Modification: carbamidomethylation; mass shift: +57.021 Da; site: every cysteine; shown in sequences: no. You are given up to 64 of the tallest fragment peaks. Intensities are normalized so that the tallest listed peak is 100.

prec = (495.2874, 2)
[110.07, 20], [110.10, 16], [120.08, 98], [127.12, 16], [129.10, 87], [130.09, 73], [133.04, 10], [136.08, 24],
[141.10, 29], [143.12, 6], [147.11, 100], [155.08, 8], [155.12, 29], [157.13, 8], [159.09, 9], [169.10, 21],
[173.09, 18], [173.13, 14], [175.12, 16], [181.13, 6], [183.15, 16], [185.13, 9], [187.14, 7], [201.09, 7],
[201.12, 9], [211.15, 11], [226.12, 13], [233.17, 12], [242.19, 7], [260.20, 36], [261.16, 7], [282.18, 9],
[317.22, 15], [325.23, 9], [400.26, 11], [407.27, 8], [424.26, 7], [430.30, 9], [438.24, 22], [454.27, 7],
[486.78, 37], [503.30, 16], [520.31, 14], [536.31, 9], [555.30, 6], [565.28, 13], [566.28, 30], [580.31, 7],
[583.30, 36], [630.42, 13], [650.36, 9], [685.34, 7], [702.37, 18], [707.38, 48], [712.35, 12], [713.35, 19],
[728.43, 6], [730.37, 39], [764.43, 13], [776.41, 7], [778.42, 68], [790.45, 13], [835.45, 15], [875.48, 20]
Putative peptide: (+26)-KAVEEFLK
Confidence in the match: 90%
Calculated mass: 988.5593 Da
Measured neutral mass: 988.560 Da
Peak identities: 147.11 -> y1 | 120.08 -> immonium F | 129.10 -> y1-H2O | 130.09 -> y1-NH3 | 730.37 -> b6 | 486.78 -> prec-NH3 2+ | 260.20 -> y2 | 583.30 -> b5 | 566.28 -> b5-NH3 | 155.12 -> b1 | 713.35 -> b6-NH3 | 127.12 -> a1 | 835.45 -> y7 | 764.43 -> y6 | 233.17 -> int. FL-CO | 325.23 -> b3 | 536.31 -> y4 | 407.27 -> y3 | 454.27 -> b4 | 242.19 -> y2-H2O | 261.16 -> int. FL

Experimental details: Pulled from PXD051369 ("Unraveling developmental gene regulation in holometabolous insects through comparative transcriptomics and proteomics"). The sample was prepared from Bombyx mori. Experimental condition: material: whole animal; time: pupa, day 3 post-pupation; stage: pupa. The proteins were cleaved with trypsin. The peptide ions were fragmented by HCD; the mass spectrometer was Orbitrap Exploris 480.